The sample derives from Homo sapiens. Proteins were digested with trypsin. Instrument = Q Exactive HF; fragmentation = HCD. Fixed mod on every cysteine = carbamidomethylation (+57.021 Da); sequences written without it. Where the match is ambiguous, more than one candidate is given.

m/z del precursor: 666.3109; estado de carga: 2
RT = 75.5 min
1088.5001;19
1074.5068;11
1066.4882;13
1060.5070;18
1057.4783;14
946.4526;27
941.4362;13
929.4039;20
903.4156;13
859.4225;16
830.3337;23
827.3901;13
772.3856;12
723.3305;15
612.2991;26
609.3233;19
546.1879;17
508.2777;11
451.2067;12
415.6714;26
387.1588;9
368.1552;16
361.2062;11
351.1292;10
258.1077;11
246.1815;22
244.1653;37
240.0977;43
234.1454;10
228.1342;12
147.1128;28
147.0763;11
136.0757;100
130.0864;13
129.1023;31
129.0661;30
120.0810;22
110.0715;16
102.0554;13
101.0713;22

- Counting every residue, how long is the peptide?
  Number of residues: 11.

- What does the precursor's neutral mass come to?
  The calculation (m/z − 1.00728) × 2 returns 1330.607 Da.

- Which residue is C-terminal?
  Lysine (K)

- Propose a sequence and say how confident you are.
  EQQSSYTFDVK (confidence 0.99)

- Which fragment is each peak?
  y1 (147.1128) | y2 (246.1815) | y3 (361.2062) | y4 (508.2777) | y5 (609.3233) | y6 (772.3856) | y7 (859.4225) | y8 (946.4526) | y9 (1074.5068) | b2 (258.1077) | y1-H2O (129.1023) | y1-NH3 (130.0864) | y9-NH3 (1057.4783) | b2-H2O (240.0977) | b3-H2O (368.1552) | a1 (102.0554) | imm Q (101.0713) | imm F (120.0810) | imm Y (136.0757)

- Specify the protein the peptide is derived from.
  Protocadherin-9 (PCDH9, Q9HC56), residues 636 to 646.

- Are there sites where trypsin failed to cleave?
  It has none.